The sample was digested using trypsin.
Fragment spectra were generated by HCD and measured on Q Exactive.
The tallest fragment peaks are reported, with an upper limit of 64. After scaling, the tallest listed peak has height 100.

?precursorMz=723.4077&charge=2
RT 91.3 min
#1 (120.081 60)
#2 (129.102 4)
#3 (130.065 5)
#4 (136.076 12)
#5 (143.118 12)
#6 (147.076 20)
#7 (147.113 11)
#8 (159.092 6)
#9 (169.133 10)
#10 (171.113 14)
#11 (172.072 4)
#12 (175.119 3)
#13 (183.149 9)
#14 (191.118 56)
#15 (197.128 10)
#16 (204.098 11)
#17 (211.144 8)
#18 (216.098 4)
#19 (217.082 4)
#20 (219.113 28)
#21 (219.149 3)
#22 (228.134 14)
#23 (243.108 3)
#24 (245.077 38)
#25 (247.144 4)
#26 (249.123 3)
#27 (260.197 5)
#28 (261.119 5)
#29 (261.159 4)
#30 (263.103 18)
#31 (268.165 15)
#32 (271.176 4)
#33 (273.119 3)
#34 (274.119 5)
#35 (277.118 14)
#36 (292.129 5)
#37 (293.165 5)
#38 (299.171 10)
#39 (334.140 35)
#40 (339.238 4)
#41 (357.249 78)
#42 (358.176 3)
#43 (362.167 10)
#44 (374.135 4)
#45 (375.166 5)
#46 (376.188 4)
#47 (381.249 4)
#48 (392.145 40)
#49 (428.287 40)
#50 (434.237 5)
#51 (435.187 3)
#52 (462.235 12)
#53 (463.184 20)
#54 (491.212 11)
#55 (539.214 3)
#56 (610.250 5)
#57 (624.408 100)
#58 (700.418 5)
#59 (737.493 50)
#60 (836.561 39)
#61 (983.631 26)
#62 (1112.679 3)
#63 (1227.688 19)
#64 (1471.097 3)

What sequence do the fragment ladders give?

For the precursor at m/z 723.4077 in charge state 2+, the neutral mass is 1444.801 Da.

y fragments, read from the C-terminus, starting with one water and one proton (19.018):
y1 147.113: +128.095 = K
y2 260.197: +113.084 = L/I
y3 357.249: +97.052 = P
y4 428.287: +71.038 = A
y6 624.408: +196.121 = maybe P + V; order not shown
y7 737.493: +113.085 = L/I
y8 836.561: +99.068 = V
y9 983.631: +147.070 = F
y10 1112.679: +129.048 = E
y11 1227.688: +115.009 = D
From the last y ion to the whole peptide (MH+): 218.12 = maybe A + F; order not shown

b ions, from the N-terminus, starting at a proton (1.007):
b2 219.113: +218.106 = maybe A + F; order not shown
b3 334.140: +115.027 = D
b4 463.184: +129.044 = E
b5 610.250: +147.066 = F

Partial sequence: [218.106]DEFVL[196.121]APLK. Leu and Ile weigh the same, so both are written L.

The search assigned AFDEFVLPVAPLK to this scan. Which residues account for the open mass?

AF weighs 218.106, for the gap of 218.106.
PV weighs 196.121, for the gap of 196.121.
Peptide mass: 1444.797 Da (calculated).

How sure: high
Fragment annotation:
Imm-F	120.081
y1-18	129.102
int. VA-28	143.118
y1	147.113
int. PV-28	169.133
int. VA	171.113
int. LP-28	183.149
a2	191.118
int. PV	197.128
int. LP	211.144
int. DE-28	217.082
b2	219.113
int. FV-28	219.149
int. DE	245.077
int. FV	247.144
int. EF-28	249.123
y2	260.197
int. FD	263.103
int. PVA	268.165
int. EF	277.118
b3	334.140
y3-18	339.238
y3	357.249
int. EFV-18	358.176
int. FDE-18	374.135
int. EFV	376.188
int. LPVA	381.249
int. FDE	392.145
y4	428.287
a4	435.187
b4	463.184
int. DEFV	491.212
int. FDEF	539.214
b5	610.250
y6	624.408
y7	737.493
y8	836.561
y9	983.631
y10	1112.679
y11	1227.688